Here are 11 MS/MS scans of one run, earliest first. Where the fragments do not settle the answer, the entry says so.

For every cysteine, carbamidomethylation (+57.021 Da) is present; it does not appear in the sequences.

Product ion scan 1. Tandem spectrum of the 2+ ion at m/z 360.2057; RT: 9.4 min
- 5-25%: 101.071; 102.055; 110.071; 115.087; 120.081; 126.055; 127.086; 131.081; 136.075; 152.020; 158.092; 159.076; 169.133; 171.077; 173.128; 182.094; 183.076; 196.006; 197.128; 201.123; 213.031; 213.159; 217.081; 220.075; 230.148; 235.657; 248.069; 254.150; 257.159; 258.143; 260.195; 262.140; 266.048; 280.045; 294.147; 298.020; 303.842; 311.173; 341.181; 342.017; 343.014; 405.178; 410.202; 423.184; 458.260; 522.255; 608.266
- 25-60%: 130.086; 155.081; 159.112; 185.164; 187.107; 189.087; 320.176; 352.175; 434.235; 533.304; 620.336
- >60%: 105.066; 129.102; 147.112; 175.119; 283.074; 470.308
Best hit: VSVSTAR
Assignment confidence: 95%
Matched peaks: 158.092 y1-NH3+; 159.112 a2+; 175.119 y1+; 187.107 b2+; 434.235 y4+; 533.304 y5+; 620.336 y6+

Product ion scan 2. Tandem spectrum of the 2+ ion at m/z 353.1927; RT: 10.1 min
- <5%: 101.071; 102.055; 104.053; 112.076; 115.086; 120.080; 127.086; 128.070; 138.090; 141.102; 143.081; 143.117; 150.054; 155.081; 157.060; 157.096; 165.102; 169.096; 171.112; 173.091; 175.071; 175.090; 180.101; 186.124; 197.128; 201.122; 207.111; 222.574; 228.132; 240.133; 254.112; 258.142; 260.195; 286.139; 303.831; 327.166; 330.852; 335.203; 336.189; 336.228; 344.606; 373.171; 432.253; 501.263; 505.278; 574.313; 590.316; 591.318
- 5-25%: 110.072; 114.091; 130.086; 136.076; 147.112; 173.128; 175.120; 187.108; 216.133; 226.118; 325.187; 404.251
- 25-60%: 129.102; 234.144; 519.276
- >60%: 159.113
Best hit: SVDGISK
Assignment confidence: 80%
Matched peaks: 129.102 y1-H2O+; 130.086 y1-NH3+; 143.117 GI-CO internal; 147.112 y1+; 159.113 a2+; 169.096 b2-H2O+; 171.112 GI internal; 173.128 IS-CO internal; 187.108 b2+; 201.122 IS internal; 216.133 y2-H2O+; 234.144 y2+; 240.133 GIS-H2O internal; 258.142 GIS internal; 286.139 DGI internal; 373.171 DGIS internal; 404.251 y4+; 501.263 y5-H2O+; 519.276 y5+

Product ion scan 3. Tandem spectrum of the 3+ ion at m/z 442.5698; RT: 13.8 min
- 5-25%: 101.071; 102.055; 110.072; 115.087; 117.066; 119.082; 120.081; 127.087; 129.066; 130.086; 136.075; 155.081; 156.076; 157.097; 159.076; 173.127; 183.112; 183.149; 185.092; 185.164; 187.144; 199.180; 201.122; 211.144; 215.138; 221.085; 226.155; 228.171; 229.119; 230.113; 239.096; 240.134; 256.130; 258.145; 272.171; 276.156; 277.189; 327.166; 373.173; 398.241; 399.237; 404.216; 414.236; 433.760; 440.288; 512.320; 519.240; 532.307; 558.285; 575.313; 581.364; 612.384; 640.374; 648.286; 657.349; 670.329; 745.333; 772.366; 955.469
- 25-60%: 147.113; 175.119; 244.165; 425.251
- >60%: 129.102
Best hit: LEKPLPENEEK
Assignment confidence: 99%
Matched peaks: 102.055 imm E; 129.102 y1-H2O+; 130.086 y1-NH3+; 147.113 y1+; 215.138 a2+; 258.145 y2-H2O+; 276.156 y2+; 373.173 y6++; 519.240 y4+; 581.364 b5+; 648.286 y5+; 745.333 y6+; 955.469 y8+

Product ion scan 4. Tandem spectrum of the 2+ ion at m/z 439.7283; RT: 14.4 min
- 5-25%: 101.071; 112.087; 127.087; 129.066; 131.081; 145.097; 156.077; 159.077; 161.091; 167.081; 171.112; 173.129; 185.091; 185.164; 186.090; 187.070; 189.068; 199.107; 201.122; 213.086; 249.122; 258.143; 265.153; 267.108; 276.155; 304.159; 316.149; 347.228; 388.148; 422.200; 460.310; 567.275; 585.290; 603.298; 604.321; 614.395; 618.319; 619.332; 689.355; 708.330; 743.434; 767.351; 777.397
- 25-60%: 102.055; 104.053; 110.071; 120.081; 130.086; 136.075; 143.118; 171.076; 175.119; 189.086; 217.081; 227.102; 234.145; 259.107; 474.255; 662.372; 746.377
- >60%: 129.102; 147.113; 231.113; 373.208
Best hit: TDSDIISK
Assignment confidence: 99%
Matched peaks: 129.102 y1-H2O+; 130.086 y1-NH3+; 147.113 y1+; 189.086 a2+; 217.081 b2+; 234.145 y2+; 347.228 y3+; 460.310 y4+; 662.372 y6+; 777.397 y7+

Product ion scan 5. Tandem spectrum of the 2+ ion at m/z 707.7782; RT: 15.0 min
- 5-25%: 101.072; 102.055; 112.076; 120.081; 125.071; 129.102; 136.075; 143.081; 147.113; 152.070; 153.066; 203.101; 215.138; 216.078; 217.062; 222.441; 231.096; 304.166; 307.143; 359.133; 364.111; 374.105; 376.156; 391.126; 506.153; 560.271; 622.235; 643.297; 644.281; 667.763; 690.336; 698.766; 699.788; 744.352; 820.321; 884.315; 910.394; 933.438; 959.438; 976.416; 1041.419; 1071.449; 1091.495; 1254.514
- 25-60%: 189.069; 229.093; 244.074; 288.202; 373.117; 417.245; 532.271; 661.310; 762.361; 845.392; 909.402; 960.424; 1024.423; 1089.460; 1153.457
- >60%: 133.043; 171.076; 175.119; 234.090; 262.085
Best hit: CTEDM(ox)TEDELR
Assignment confidence: 99%
Matched peaks: 102.055 imm E; 133.043 a1+; 175.119 y1+; 203.101 TE-CO internal; 231.096 TE internal; 234.090 a2+; 244.074 b2-H2O+; 262.085 b2+; 288.202 y2+; 373.117 b3-H2O+; 391.126 b3+; 417.245 y3+; 506.153 b4+; 532.271 y4+; 643.297 y5-H2O+; 644.281 y5-NH3+; 661.310 y5+; 698.766 precursor-H2O++; 744.352 y6-H2O+; 762.361 y6+; 909.402 y7+; 960.424 y8-CH4SO+; 1024.423 y8+; 1089.460 y9-CH4SO+; 1153.457 y9+; 1254.514 y10+

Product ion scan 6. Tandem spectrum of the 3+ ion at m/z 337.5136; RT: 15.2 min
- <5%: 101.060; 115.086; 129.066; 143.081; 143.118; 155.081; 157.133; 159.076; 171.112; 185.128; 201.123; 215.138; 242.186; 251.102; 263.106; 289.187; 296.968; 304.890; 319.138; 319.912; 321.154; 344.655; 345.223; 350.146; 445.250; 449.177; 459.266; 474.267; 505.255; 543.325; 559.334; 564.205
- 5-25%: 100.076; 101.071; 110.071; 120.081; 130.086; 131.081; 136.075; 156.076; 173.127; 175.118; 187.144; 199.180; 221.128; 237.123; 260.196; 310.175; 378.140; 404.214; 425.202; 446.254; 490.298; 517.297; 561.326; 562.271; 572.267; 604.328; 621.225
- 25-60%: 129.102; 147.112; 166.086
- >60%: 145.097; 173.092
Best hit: QEHADGLLK
Assignment confidence: 90%
Matched peaks: 101.071 a1+; 110.071 imm H; 129.102 y1-H2O+; 130.086 y1-NH3+; 147.112 y1+; 187.144 y3++; 242.186 y2-H2O+; 260.196 y2+; 378.140 b3-NH3+; 449.177 b4-NH3+; 564.205 b5-NH3+; 621.225 b6-NH3+

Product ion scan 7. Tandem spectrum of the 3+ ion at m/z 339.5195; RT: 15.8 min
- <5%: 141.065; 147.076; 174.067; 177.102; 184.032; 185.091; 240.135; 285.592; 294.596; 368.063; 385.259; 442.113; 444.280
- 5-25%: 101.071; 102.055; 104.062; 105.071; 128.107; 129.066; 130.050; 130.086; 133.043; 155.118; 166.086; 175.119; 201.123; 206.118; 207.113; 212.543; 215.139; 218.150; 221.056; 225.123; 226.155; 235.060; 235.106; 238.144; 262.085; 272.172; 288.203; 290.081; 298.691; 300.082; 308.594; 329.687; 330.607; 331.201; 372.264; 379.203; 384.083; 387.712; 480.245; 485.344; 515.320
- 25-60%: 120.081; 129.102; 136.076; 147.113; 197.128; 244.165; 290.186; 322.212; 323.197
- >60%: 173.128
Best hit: ELCELKPK
Assignment confidence: 99%
Matched peaks: 102.055 a1+; 129.102 y1-H2O+; 130.086 y1-NH3+; 133.043 imm C(cam); 147.113 y1+; 215.139 a2+; 225.123 b2-H2O+; 226.155 y2-H2O+; 244.165 y2+; 298.691 y5-H2O++; 372.264 y3+; 379.203 y6-NH3++; 387.712 y6++; 485.344 y4+

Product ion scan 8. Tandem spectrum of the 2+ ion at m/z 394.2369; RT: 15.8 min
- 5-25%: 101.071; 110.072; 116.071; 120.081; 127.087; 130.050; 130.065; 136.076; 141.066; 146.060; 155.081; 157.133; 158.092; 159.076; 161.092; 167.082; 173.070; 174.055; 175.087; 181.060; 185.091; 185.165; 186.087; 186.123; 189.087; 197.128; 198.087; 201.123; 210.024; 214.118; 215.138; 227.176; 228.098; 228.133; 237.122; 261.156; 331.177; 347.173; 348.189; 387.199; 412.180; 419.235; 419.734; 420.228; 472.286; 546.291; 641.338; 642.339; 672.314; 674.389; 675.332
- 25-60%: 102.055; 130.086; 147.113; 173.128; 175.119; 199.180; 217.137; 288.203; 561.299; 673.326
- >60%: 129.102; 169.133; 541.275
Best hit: ILNVSNK
Assignment confidence: 99%
Matched peaks: 129.102 y1-H2O+; 130.086 y1-NH3+; 147.113 y1+; 199.180 a2+; 227.176 b2+; 261.156 y2+; 348.189 y3+; 561.299 y5+; 674.389 y6+

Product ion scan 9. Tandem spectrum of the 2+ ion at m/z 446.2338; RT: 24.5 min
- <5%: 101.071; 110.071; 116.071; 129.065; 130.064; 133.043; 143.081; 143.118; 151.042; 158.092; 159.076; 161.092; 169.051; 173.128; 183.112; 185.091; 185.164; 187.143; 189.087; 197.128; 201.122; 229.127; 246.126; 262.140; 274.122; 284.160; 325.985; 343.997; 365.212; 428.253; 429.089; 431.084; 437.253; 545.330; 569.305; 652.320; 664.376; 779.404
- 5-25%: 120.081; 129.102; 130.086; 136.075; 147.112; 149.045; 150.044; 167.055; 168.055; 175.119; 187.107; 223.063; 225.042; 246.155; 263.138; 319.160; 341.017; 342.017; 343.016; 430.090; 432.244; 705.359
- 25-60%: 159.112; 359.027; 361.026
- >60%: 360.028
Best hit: SVCLIGDK
Assignment confidence: 90%
Matched peaks: 129.102 y1-H2O+; 130.086 y1-NH3+; 133.043 imm C(cam); 147.112 y1+; 159.112 a2+; 187.107 b2+; 262.140 y2+; 319.160 y3+; 432.244 y4+; 545.330 y5+; 705.359 y6+

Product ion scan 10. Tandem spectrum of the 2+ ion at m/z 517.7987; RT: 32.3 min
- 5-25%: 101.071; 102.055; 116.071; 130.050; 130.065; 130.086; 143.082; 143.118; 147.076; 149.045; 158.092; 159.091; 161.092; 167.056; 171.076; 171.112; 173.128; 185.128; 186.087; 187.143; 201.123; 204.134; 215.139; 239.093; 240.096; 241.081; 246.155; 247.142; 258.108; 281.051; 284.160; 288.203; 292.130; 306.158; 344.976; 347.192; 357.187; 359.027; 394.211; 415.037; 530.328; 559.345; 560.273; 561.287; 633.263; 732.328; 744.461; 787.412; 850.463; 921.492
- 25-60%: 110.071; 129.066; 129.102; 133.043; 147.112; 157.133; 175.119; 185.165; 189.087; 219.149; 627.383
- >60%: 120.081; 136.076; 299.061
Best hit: LAYQVLAEK
Assignment confidence: 98%
Matched peaks: 101.071 imm Q; 102.055 imm E; 129.102 y1-H2O+; 130.086 y1-NH3+; 136.076 imm Y; 147.112 y1+; 157.133 a2+; 185.128 b2+; 347.192 y3+; 559.345 y5+; 850.463 y7+; 921.492 y8+

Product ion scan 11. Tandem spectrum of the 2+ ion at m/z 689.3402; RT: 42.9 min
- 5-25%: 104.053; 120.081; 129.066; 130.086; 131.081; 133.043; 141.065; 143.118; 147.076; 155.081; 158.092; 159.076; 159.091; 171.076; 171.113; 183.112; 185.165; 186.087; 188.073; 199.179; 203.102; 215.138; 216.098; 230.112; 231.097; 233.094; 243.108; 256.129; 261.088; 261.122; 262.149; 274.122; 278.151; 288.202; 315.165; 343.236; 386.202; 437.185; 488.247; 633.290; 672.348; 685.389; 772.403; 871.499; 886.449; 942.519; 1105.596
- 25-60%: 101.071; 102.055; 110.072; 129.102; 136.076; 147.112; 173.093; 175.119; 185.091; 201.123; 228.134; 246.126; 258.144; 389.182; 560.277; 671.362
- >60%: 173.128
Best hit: TQVTELNRECK
Assignment confidence: 50%
Matched peaks: 101.071 imm Q; 102.055 imm E; 129.102 y1-H2O+; 130.086 y1-NH3+; 133.043 imm C(cam); 147.112 y1+; 230.112 b2+; 672.348 b6+; 942.519 b8+

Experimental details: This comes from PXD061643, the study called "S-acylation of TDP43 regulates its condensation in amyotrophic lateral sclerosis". The analysed material came from Homo sapiens. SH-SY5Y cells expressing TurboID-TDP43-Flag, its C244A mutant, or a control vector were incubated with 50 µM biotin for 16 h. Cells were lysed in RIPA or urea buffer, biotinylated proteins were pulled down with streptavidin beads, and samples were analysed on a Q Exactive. Experimental condition: strain: SH-SY5Y; material: cells; genotype: TurboID-TDP43 C244A mutant; extract: streptavidin pull-down. Enzyme: trypsin. Instrument: Q Exactive (fragmentation by HCD).